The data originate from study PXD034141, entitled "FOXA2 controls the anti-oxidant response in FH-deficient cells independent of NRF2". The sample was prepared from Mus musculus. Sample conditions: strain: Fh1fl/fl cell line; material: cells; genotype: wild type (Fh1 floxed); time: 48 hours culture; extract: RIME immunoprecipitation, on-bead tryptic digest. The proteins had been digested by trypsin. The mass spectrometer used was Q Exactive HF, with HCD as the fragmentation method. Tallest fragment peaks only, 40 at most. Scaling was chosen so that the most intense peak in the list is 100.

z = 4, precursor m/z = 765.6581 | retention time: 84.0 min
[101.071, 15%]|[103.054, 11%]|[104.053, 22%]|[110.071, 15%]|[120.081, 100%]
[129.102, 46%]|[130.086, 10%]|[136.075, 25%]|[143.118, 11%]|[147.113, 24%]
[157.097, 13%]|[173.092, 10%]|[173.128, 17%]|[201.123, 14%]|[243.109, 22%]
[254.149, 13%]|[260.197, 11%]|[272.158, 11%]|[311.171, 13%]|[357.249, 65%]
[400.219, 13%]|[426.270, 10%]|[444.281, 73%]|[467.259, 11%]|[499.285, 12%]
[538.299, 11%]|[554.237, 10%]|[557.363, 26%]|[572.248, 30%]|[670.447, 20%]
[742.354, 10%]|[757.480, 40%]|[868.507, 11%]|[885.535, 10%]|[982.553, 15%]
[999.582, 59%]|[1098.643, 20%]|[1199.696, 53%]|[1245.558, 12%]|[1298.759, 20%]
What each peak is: Q immonium (101.071) | M immonium (104.053) | F immonium (120.081) | y(1)-H2O (129.102) | y(1)-NH3 (130.086) | y(1) (147.113) | int(GV) (157.097) | int(TA) (173.092) | int(VT-CO) (173.128) | int(VT) (201.123) | int(NQ) (243.109) | int(GIT-H2O) (254.149) | y(2) (260.197) | int(GIT) (272.158) | y(3) (357.249) | y(4)-H2O (426.270) | y(4) (444.281) | y(5) (557.363) | b(7)-H2O (572.248) | y(6) (670.447) | b(9)-H2O (742.354) | y(7) (757.480) | y(8)-NH3 (868.507) | y(8) (885.535) | y(9)-NH3 (982.553) | y(9) (999.582) | y(10) (1098.643) | y(11) (1199.696) | b(16)-H2O (1245.558) | y(12) (1298.759)
Best candidate: GSMGTGVGLGGFGGAGVGGITAVTVNQSLLSPLK
Reliability: 90%
Other contenders: none
Modifications: none
Calculated mass: 3058.6121 Da
Error: -2.9 ppm
Share of listed intensity explained: 86%
Bonds covered: 12 of 33
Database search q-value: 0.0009
Protein match: Keratin, type II cytoskeletal 8 (Krt8, P11679)
Location: 50-83
Neutral mass: 3058.603 Da
Order not shown by the fragments: G1-A22